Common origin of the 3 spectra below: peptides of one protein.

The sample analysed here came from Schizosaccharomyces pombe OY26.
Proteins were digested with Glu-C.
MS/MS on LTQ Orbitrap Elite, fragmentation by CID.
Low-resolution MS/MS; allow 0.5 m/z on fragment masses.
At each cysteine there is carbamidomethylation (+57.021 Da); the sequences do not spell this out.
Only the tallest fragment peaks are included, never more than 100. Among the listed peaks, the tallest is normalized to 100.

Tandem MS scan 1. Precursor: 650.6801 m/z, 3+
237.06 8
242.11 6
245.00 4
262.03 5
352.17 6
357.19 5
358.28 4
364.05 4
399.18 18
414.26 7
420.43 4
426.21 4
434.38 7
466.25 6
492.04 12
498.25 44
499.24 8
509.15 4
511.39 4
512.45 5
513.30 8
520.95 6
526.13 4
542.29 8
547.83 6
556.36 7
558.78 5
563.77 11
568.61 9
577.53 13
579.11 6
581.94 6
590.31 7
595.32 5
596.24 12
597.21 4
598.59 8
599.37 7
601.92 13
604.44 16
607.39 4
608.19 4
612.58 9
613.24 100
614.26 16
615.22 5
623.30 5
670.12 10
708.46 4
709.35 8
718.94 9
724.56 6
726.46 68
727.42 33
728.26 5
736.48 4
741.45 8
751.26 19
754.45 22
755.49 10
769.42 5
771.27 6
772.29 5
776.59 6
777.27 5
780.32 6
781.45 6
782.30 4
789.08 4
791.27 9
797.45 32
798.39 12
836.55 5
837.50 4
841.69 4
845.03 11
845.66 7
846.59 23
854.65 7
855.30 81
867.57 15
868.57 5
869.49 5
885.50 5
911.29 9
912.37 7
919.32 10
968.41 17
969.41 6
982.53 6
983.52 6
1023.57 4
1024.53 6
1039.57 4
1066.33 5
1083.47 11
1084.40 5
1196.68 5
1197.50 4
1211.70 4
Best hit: IKDGKLVIDGNAIDVHNE (0.99)
Explained peaks: 613.24: y5, 855.30: y16++, 726.46: y6, 498.25: y4, 727.42: y6 isotope, 797.45: y7 or y15++, 754.45: b7, 399.18: y3, 968.41: y9, 614.26: y5 isotope, 867.57: b8, 577.53: b11++, 601.92: b17+++, 492.04: b9++, 596.24: y5-NH3, 845.03: b16++, 563.77: b16+++, 1083.47: y10, 919.32: y17++, 755.49: b7 isotope, 911.29: y8, 709.35: y6-NH3, 598.59: y11++, 513.30: y14+++, 499.24: y4 isotope, 414.26: b4, 969.41: y9 isotope, 780.32: y7-NH3, 982.53: b9, 242.11: b2, 776.59: b15++, 262.03: y2, 868.57: b8 isotope, 1084.40: y10 isotope, 357.19: b3, 1039.57: b10, 736.48: b7-H2O, 597.21: y5-NH3 isotope

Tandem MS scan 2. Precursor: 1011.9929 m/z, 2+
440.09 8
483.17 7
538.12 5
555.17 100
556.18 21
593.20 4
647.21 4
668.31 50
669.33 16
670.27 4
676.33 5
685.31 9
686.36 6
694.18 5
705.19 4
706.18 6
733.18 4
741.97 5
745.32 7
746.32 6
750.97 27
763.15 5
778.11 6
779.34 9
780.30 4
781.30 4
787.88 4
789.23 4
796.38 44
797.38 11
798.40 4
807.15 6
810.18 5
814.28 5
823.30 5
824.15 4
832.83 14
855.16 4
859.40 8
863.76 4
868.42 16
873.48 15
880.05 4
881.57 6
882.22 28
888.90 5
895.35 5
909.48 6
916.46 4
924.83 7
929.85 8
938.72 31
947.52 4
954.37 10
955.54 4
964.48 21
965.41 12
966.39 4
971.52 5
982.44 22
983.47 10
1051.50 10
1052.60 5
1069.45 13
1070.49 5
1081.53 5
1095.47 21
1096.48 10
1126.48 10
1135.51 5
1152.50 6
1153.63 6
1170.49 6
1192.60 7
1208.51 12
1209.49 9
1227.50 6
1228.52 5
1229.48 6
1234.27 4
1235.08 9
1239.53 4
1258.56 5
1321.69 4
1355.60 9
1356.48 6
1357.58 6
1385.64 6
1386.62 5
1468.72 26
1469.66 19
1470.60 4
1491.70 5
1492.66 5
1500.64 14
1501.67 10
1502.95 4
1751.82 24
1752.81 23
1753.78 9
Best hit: RDPADIKWSTSGADYVIE (0.99)
Explained peaks: 555.17: b5, 668.31: b6, 796.38: b7, 938.72: b17++, 750.97: b14++, 1468.72: y13, 1751.82: y16, 1752.81: y16 isotope, 982.44: b8, 556.18: b5 isotope, 964.48: b8-H2O, 1469.66: y13 isotope, 669.33: b6 isotope, 1500.64: b14, 1069.45: b9, 797.38: b7 isotope, 954.37: y9, 1051.50: b9-H2O, 1501.67: b14 isotope, 983.47: b8 isotope, 1355.60: y12, 779.34: b7-NH3, 440.09: b4, 1385.64: b13, 1170.49: b10, 1227.50: y11, 1152.50: b10-H2O, 1356.48: y12 isotope, 538.12: b5-NH3, 1070.49: b9 isotope, 1228.52: y11 isotope, 1386.62: b13 isotope, 780.30: b7-NH3 isotope, 955.54: y9 isotope, 1239.53: b11-H2O

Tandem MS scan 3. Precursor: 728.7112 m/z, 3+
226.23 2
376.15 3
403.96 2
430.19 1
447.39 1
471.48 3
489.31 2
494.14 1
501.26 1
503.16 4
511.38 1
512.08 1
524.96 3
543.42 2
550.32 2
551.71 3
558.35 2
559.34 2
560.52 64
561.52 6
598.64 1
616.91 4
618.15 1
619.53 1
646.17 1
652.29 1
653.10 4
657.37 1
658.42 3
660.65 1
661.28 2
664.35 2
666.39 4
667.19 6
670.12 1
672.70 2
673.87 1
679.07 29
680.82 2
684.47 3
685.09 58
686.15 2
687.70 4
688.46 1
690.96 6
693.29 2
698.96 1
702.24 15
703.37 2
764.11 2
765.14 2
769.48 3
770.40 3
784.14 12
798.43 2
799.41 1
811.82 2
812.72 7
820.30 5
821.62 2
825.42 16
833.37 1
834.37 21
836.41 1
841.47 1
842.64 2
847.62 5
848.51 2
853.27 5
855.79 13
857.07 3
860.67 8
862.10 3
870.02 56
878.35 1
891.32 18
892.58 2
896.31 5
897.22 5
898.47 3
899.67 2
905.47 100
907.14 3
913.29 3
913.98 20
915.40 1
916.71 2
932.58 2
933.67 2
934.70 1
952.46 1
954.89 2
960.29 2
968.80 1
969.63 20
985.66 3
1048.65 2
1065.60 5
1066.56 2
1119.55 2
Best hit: WGYSRRVVDLVAYTAAKDN (0.99)
Explained peaks: 905.47: b7, 560.52: b9++, 685.09: b18+++, 679.07: b18-H2O+++ or b18-NH3+++, 834.37: b14++, 825.42: b14-NH3++ or b14-H2O++, 702.24: b12++, 853.27: y8, 1065.60: y10, 616.91: b10++, 666.39: b11++, 376.15: y3, 1066.56: y10 isotope

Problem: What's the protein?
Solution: Glyceraldehyde-3-phosphate dehydrogenase 1 (tdh1, P78958).

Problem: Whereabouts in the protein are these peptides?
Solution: IKDGKLVIDGNAIDVHNE (62-79), RDPADIKWSTSGADYVIE (80-97), WGYSRRVVDLVAYTAAKDN (318-336).

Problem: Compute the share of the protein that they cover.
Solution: covered=55; length=336 residues; coverage=16%